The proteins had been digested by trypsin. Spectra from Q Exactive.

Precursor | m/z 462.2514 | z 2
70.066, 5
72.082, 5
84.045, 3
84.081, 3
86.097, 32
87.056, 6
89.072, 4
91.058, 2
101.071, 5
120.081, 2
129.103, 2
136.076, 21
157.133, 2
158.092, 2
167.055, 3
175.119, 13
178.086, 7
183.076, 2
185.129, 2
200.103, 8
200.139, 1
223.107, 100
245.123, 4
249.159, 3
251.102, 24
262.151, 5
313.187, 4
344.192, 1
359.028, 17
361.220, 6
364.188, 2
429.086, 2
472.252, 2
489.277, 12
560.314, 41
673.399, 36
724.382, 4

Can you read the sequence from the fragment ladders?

Precursor (2+) at m/z 462.2514: neutral mass 922.488 Da.

Series: y; read from: C-terminus; start: water plus a proton (19.018):
y1 175.119: +156.101 = R
y2 262.151: +87.032 = S
y3 361.220: +99.069 = V
y4 489.277: +128.057 = Q
y5 560.314: +71.037 = A
y6 673.399: +113.085 = L/I
Spacing between the final y ion and MH+: 250.10 = a gap that could be S + Y

b series, N-terminal residue first, counted from a proton (1.007):
b2 251.102: +250.095 = a gap that could be S + Y
b3 364.188: +113.086 = L/I

So far the sequence reads <250.095>LAQVSR, with masses in place of the unread parts. Read L as L or I.

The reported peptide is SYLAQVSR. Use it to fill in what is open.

250.095 = SY (calculated 250.095)
Its calculated mass is 922.487 Da, and the precursor gives 922.488.

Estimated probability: 99%
Fragment matches:
y1 175.119
y2 262.151
y3 361.220
y4 489.277
y5 560.314
y6 673.399
b2 251.102
b3 364.188
y1-NH3 158.092
y2-NH3 245.123
y3-NH3 344.192
y4-NH3 472.252
a2 223.107
LA-CO internal 157.133
LA internal 185.129
AQ internal 200.103
LAQ internal 313.187
imm V 72.082
imm Q-NH3 84.045
imm L/I 86.097
imm Q 101.071
imm Y 136.076